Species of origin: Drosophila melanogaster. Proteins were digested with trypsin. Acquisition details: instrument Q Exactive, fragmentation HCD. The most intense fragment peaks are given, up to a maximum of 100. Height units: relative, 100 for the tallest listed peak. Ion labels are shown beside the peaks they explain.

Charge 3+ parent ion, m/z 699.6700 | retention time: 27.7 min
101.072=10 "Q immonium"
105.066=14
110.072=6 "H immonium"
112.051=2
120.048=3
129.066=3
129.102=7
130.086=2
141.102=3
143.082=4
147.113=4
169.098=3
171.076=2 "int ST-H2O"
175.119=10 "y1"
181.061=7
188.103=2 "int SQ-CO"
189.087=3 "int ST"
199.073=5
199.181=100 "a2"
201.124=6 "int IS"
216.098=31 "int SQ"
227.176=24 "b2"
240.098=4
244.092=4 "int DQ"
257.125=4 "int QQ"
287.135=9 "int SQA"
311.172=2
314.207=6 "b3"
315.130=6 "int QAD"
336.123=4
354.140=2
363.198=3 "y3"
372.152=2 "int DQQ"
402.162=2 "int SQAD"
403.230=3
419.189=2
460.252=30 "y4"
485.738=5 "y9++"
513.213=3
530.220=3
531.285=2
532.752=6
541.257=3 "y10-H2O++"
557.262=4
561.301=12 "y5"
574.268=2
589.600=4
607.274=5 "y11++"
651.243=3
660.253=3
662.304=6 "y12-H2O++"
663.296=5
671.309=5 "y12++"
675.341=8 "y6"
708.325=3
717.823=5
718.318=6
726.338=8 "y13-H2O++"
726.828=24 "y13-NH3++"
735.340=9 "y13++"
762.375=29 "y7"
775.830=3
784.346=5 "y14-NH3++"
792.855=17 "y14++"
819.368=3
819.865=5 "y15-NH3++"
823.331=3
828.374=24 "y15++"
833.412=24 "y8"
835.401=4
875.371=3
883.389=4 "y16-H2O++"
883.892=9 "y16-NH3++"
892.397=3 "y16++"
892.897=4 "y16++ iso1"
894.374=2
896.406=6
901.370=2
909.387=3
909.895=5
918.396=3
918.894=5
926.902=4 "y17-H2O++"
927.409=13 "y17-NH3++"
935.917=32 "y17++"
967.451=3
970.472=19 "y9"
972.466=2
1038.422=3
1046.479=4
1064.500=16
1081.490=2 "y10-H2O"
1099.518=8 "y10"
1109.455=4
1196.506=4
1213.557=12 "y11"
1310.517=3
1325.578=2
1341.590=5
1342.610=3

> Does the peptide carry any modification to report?
No, nothing to report.

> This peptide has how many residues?
A total of 19 residues.

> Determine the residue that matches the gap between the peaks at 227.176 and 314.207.
The gap is 87.031, which matches serine (S), residue mass 87.032.

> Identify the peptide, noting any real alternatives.
LISQADQQNEHASNTPSTR [99%]

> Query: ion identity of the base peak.
The peak at m/z 199.181 is the ion a2, which here means the first 2 residues (LI), charge 1+, minus CO.

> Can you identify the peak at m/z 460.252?
The peak at m/z 460.252 comes from y4, that is, the last 4 residues (PSTR), charge 1+.

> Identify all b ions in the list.
b2 and b3.

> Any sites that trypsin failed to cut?
None were missed.